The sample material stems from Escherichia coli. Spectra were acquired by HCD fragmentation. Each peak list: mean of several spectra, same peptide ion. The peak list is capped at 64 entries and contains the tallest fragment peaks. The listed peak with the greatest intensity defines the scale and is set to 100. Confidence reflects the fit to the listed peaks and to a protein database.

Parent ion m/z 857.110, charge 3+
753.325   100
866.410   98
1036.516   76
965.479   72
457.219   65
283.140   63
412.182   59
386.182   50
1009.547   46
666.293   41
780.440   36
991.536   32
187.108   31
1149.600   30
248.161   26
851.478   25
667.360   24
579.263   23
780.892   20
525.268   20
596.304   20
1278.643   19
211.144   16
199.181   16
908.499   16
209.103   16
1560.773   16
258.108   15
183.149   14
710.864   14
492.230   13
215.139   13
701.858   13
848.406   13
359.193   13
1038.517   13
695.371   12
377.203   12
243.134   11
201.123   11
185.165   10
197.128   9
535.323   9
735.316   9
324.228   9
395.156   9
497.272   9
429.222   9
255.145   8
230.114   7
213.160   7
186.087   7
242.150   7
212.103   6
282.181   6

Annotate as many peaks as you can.
y7 at 753.325, y8 at 866.410, y10 at 1036.516, y9 at 965.479, b4 at 457.219, int. PGQ at 283.140, int. PGQE at 412.182, b3 at 386.182, b10 at 1009.547, y6 at 666.293, b7 at 780.440, b10-H2O at 991.536, y11 at 1149.600, y2 at 248.161, b8 at 851.478, b6 at 667.360, y5 at 579.263, y15 2+ at 780.892, int. PGQEL at 525.268, int. PGQELA at 596.304, y12 at 1278.643, int. PL at 211.144, b9 at 908.499, int. HA at 209.103, y15 at 1560.773, int. QE at 258.108, int. PL-CO at 183.149, b14 2+ at 710.864, y4 at 492.230, int. EL-CO at 215.139, b14-H2O 2+ at 701.858, y8-H2O at 848.406, y3-H2O at 359.193, y3 at 377.203, int. EL at 243.134, int. IS at 201.123, int. VI-CO at 185.165, y7-H2O at 735.316, int. PLI at 324.228, a4 at 429.222, int. AGT at 230.114, int. VI at 213.160, int. GQ at 186.087, int. IAG at 242.150, int. AGT-H2O at 212.103, int. APL at 282.181

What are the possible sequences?
TFHAPLIAGTPGQELAVISSSDETK (prob. 0.99)

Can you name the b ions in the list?
b3, b4, b6, b7, b8, b9, b10 and b14.